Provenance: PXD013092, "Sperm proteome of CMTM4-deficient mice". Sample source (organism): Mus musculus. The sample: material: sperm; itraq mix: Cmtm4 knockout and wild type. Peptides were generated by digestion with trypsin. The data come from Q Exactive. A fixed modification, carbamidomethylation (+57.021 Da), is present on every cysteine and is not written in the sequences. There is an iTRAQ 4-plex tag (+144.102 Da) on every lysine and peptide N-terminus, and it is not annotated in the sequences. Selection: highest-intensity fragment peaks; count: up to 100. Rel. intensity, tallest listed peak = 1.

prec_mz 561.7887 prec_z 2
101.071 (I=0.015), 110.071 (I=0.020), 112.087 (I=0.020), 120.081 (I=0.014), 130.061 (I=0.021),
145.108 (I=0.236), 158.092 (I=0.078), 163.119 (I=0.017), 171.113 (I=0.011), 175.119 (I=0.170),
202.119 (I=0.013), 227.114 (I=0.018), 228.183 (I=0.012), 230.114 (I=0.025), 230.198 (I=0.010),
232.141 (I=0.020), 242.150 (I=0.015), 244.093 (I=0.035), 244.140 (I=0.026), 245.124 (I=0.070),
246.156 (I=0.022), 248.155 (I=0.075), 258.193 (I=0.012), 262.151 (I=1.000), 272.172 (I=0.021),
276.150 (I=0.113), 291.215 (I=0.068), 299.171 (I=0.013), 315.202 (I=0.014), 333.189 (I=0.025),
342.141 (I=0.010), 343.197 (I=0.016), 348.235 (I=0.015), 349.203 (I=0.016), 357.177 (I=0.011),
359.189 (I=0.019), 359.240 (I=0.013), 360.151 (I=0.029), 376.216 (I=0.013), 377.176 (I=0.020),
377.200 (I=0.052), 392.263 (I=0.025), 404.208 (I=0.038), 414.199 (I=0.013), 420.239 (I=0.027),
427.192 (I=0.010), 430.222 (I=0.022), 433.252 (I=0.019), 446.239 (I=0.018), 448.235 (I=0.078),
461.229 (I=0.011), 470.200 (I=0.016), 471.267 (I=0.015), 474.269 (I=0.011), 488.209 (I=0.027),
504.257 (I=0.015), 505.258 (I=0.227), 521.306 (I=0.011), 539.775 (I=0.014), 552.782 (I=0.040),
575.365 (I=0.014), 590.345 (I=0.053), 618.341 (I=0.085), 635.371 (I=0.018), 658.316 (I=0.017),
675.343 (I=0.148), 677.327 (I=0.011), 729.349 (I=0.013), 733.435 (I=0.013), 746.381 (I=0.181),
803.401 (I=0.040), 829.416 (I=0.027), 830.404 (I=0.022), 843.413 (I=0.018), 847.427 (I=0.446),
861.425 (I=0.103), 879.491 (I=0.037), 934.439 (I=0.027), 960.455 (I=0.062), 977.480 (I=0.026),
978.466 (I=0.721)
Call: MTAGLQDSR
Conf.: confident
Theoretical neutral mass: 1121.5621 Da | Precursor mass error: +0.7 ppm | Bond coverage: 8 of 8 | Neutral mass: 1121.563 Da | Residues whose order the peaks leave open: none
Peak identities:
Imm-Q: 101.071
Imm-R-NH3: 112.087
tag ion: 145.108
y1-NH3: 158.092
int. GL: 171.113
y1: 175.119
int. TAG: 230.114
int. LQ: 242.150
int. QD: 244.093
y2-H2O: 244.140
y2-NH3: 245.124
a1: 248.155
y2: 262.151
b1: 276.150
int. GLQ: 299.171
int. TAGL: 343.197
a2: 349.203
int. LQD: 357.177
b2-H2O: 359.189
y3-NH3: 360.151
y3: 377.176
b2: 377.200
int. GLQD: 414.199
a3: 420.239
b3-H2O: 430.222
b3: 448.235
y4-NH3: 488.209
b4: 505.258
precursor-H2O++: 552.782
a5: 590.345
b5: 618.341
y6-NH3: 658.316
y6: 675.343
y7-NH3: 729.349
y7: 746.381
y8-H2O: 829.416
y8-NH3: 830.404
b7-H2O: 843.413
y8: 847.427
b7: 861.425